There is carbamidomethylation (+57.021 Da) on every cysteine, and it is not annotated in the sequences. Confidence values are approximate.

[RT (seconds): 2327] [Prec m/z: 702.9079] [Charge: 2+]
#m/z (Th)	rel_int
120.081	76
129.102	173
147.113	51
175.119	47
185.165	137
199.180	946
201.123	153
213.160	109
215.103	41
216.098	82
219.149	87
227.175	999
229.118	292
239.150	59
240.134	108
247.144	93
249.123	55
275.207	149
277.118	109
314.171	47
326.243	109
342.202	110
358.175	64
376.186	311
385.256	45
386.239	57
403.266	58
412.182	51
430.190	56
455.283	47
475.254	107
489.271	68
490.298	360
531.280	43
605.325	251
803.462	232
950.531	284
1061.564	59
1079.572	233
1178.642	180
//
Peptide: ILVEFVVDSQKK, near certain, 99%
Theoretical neutral mass: 1403.8024 Da | Bonds covered: 9 of 11
Peaks accounted for: 120.081 immonium F; 129.102 y1-H2O+; 147.113 y1+; 185.165 internal LV-CO; 199.180 a2+; 201.123 internal VE-CO; 213.160 internal LV; 215.103 internal VD; 216.098 internal SQ; 219.149 internal FV-CO; 227.175 b2+; 229.118 internal VE; 247.144 internal FV; 249.123 internal EF-CO; 275.207 y2+; 277.118 internal EF; 314.171 internal VVD; 326.243 b3+; 342.202 internal LVE; 358.175 internal VEF-H2O; 376.186 internal VEF; 385.256 y3-H2O+; 386.239 y3-NH3+; 403.266 y3+; 430.190 internal VDSQ; 455.283 b4+; 475.254 internal VEFV; 489.271 internal LVEF; 490.298 y4+; 531.280 y9-H2O++; 605.325 y5+; 803.462 y7+; 950.531 y8+; 1061.564 y9-H2O+; 1079.572 y9+; 1178.642 y10+

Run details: Experimental condition: run type: standard. These are HCD spectra. Material: synthetic peptides.